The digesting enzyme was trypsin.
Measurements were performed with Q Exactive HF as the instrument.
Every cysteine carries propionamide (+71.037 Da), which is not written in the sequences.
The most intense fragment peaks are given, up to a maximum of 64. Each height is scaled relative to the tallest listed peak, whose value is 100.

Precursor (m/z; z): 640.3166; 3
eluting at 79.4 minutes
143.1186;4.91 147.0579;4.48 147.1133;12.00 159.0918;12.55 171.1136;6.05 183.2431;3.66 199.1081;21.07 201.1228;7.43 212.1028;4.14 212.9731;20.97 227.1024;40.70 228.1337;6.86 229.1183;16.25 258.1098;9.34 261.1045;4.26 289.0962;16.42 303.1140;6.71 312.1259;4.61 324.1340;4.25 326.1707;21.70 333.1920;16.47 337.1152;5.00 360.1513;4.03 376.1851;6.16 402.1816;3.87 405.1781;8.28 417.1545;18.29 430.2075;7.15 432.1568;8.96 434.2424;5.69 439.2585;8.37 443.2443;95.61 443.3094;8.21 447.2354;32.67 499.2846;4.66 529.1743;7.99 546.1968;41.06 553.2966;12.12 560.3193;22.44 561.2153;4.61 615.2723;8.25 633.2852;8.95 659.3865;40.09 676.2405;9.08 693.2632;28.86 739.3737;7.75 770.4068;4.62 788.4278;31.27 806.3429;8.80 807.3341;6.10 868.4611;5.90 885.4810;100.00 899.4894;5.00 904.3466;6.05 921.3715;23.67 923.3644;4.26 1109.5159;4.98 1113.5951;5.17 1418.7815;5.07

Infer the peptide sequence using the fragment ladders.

The precursor's neutral mass is 1917.928 Da, given m/z 640.3166 and charge 3+.

From the C-terminus, the y series, with water plus one proton (19.018) as its origin:
y1 147.1133: +128.0955 = K
y2 333.1920: +186.0787 = W
y3 447.2354: +114.0434 = N
y4 560.3193: +113.0839 = L/I
y5 659.3865: +99.0672 = V
y6 788.4278: +129.0413 = E
y7 885.4810: +97.0532 = P
y9 1113.5951: +228.1141 = a gap that may be D + L/I, or E + V (this step gives no order)
Going from the last y ion to the whole peptide (MH+): 805.34 = a gap of unknown composition

b ions read from the N-terminal end; the starting point is a proton (1.007):
b2 289.0962: +288.0889 = a gap that may be C(+71.04) + N (this step gives no order)
b3 417.1545: +128.0583 = Q
b4 546.1968: +129.0423 = E
b5 693.2632: +147.0664 = F
b6 806.3429: +113.0797 = L/I
b7 921.3715: +115.0286 = D

From b 921.3715, y 885.4810 and the neutral mass: 113.09 = L/I

What the steps support is [288.0889 Da]QEFLDLPEVLNWK; they leave the rest open. Read L as L or I.

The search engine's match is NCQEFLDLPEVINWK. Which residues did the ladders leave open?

288.0889: NC[Propionamide], 288.089 by calculation
Whole peptide: calculated 1917.929 Da, measured 1917.928.

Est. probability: 99%
Peak assignments:
- 147.1133: y_1
- 159.0918: imm W
- 199.1081: PE-CO internal
- 201.1228: LD-CO internal
- 227.1024: PE internal
- 228.1337: IN internal
- 229.1183: LD internal
- 258.1098: QE internal
- 261.1045: a_2
- 289.0962: b_2
- 303.1140: CQ internal
- 326.1707: DLP internal
- 333.1920: y_2
- 376.1851: FLD internal
- 405.1781: QEF internal
- 417.1545: b_3
- 430.2075: y_3-NH3
- 432.1568: CQE internal
- 434.2424: y_7-H2O²⁺
- 443.2443: y_7²⁺
- 447.2354: y_3
- 529.1743: b_4-NH3
- 546.1968: b_4
- 553.2966: PEVIN internal
- 560.3193: y_4
- 659.3865: y_5
- 676.2405: b_5-NH3
- 693.2632: b_5
- 739.3737: PEVINW internal
- 788.4278: y_6
- 806.3429: b_6
- 868.4611: y_7-NH3
- 885.4810: y_7
- 904.3466: b_7-NH3
- 921.3715: b_7
- 1113.5951: y_9